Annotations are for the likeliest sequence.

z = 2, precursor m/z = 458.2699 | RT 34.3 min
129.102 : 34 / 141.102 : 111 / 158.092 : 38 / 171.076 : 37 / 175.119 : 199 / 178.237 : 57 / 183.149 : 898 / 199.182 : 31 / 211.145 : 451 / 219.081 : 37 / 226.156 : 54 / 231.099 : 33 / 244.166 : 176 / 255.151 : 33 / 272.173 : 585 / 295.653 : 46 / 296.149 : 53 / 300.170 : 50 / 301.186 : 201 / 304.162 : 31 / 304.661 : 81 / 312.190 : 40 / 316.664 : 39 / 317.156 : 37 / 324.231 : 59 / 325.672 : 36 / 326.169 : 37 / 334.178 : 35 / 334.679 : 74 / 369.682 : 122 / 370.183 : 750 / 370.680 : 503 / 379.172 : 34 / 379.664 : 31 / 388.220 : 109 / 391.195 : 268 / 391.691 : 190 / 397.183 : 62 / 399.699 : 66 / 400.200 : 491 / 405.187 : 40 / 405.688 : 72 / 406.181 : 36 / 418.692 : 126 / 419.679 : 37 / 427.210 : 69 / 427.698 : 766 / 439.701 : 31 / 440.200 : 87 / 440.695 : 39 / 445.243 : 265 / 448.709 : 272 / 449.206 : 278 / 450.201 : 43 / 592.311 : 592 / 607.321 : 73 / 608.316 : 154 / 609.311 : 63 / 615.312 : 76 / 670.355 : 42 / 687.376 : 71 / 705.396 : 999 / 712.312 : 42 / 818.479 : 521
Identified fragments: y2 at 244.166, y3 at 301.186, y4 at 388.220, y5 at 445.243, y6 at 592.311, y7 at 705.396, y8 at 818.479, b2 at 211.145, b3 at 324.231, y1-H2O at 129.102, y2-H2O at 226.156, a2 at 183.149
Candidate: PLLFGSGPK [very strong]
PTMs: none
Chemical formula: C44H70N10O11
Calculated monoisotopic mass: 914.5226 Da
Precursor error: +2.9 ppm
Cleavages seen: 7 of 8
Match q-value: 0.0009
Protein: Uncharacterized protein (I4F81_004247, A0ACC3BW10)
Protein positions: 224-232
Order not shown by the fragments: P8-K9

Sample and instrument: This sample is of Pyropia haitanensis origin. The sample: material: thalli; treatment: desiccation to 5% relative water content. The peptides come from proteins digested with trypsin. Instrument: Orbitrap Fusion Lumos (fragmentation by HCD).